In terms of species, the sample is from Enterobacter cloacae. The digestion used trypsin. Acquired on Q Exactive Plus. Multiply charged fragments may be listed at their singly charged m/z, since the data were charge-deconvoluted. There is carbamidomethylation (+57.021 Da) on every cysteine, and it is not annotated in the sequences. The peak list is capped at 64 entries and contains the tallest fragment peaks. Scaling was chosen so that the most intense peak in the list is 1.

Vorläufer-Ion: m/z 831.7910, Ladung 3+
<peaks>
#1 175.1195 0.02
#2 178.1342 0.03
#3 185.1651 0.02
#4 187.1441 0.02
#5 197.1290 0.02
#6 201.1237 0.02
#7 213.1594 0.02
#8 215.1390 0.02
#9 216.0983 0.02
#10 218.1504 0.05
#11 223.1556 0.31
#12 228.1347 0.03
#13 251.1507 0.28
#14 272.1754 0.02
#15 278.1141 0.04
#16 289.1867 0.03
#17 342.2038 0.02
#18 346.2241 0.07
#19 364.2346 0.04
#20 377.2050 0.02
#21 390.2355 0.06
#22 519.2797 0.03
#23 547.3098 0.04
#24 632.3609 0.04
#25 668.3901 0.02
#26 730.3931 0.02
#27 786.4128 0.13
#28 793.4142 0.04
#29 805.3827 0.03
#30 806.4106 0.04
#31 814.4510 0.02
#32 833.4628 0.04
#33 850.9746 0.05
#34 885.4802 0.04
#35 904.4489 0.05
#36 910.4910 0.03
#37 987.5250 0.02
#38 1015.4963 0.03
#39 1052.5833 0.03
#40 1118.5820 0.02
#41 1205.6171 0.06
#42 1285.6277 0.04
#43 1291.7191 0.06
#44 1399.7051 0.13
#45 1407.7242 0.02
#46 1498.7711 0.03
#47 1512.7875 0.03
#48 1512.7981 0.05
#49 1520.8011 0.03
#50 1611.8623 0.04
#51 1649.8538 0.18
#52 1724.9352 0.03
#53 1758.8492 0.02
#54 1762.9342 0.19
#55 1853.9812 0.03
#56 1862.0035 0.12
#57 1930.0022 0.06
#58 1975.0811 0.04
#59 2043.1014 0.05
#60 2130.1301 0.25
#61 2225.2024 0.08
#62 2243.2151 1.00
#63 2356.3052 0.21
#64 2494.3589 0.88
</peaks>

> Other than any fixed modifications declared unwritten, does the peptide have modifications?
None.

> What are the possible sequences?
HIISINDLSREELELVLETAAK
Confidence: very high

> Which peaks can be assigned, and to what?
| m/z | ion |
|---|---|
| 2243.2151 | y20 |
| 223.1556 | a2 |
| 251.1507 | b2 |
| 2130.1301 | y19 |
| 2356.3052 | y21 |
| 1762.9342 | b15 |
| 1649.8538 | b14 |
| 1862.0035 | b16 |
| 2225.2024 | y20-H2O |
| 346.2241 | b3-H2O |
| 390.2355 | y4 |
| 1930.0022 | y17 |
| 218.1504 | y2 |
| 2043.1014 | y18 |
| 850.9746 | y15 2+ |
| 1975.0811 | b17 |
| 632.3609 | y6 |
| 364.2346 | b3 |
| 793.4142 | b7 |
| 1520.8011 | b13 |
| 289.1867 | y3 |
| 519.2797 | y5 |
| 228.1347 | internal IN |
| 342.2038 | internal ELV |
| 1407.7242 | b12 |
| 185.1651 | internal LV-CO |
| 213.1594 | internal LV |
| 201.1237 | y2-NH3 |

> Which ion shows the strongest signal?
Assignment for m/z 2243.2151: y20, i.e. the last 20 residues (ISINDLSREELELVLETAAK), charge 1+.

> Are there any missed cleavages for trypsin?
1 found, after R10.

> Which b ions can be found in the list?
b2, b3, b7, b12, b13, b14, b15, b16 and b17.